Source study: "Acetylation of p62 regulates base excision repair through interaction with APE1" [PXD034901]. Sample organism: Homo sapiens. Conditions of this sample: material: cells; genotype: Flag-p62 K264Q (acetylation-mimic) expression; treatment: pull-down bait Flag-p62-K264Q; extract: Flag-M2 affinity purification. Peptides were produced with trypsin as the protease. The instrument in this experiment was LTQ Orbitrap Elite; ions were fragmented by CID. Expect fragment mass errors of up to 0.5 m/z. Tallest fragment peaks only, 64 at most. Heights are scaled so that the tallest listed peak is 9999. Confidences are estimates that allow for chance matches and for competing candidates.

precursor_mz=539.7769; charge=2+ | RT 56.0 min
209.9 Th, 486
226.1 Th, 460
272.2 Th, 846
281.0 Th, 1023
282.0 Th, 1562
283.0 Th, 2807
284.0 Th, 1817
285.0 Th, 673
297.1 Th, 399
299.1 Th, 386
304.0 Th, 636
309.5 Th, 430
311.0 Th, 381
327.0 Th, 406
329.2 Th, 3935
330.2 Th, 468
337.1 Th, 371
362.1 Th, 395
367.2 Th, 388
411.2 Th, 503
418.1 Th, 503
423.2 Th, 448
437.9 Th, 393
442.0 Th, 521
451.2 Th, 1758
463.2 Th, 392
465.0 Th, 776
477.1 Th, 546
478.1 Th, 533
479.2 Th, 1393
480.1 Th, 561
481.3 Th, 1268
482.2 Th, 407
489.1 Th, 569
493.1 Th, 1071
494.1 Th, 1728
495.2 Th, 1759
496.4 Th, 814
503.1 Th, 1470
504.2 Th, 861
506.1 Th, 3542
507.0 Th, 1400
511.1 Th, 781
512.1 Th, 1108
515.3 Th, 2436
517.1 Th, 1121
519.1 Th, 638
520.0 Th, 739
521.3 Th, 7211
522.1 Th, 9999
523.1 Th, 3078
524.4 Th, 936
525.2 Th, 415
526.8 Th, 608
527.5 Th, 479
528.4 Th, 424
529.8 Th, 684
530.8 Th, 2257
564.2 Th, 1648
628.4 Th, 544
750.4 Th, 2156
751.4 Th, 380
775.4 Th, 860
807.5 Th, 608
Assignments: y3 (329.2); y4 (515.3); precursor-H2O 2+ (530.8); b5 (750.4); b3 (451.2); b4 (564.2); y6 (775.4); y2 (272.2); b2 (304.0); y5 (628.4); a3 (423.2); b5 isotope (751.4)
What it could be: {"(fo)-FQFLWGPR": "very likely, 90%"}
Mods: formylation on the N-terminus | Share of listed intensity explained: 22% | Taxon: Homo sapiens